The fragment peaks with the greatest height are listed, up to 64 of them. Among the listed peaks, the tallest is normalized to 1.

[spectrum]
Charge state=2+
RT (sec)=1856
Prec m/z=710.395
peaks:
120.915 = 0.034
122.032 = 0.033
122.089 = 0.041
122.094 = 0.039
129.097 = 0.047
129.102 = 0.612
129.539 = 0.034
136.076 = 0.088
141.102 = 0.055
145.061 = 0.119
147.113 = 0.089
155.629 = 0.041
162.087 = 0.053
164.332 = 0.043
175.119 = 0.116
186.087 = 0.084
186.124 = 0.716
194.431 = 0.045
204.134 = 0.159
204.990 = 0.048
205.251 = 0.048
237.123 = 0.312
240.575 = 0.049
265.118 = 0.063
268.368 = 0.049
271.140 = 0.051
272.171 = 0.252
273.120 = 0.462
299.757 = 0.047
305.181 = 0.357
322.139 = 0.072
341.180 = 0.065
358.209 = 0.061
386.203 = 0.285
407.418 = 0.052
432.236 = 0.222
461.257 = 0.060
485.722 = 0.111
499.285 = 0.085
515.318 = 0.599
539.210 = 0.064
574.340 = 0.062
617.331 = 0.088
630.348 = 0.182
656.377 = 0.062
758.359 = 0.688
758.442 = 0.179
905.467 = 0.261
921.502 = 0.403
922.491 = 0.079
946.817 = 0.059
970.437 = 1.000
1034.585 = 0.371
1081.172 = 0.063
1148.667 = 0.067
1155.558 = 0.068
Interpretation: SGQILYKDPITGK
Conf.: secure, 99%
Mods: none | Calculated mass: 1418.7769 Da | Explained intensity: 55% | Backbone bonds with an ion: 10 of 12 | Observed mass: 1418.775 Da
Interpreted peaks: 129.102 y_1-H2O; 136.076 imm(Y); 145.061 b_2; 147.113 y_1; 186.124 y_2-H2O; 204.134 y_2; 273.120 b_3; 305.181 y_3; 341.180 int(KDP); 358.209 a_4; 386.203 b_4; 461.257 y_8^2; 499.285 b_5; 515.318 y_5; 574.340 y_10^2; 630.348 y_6; 758.442 y_7; 905.467 b_8; 921.502 y_8; 1034.585 y_9

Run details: The proteins were cleaved with trypsin. Instrument = Orbitrap Fusion.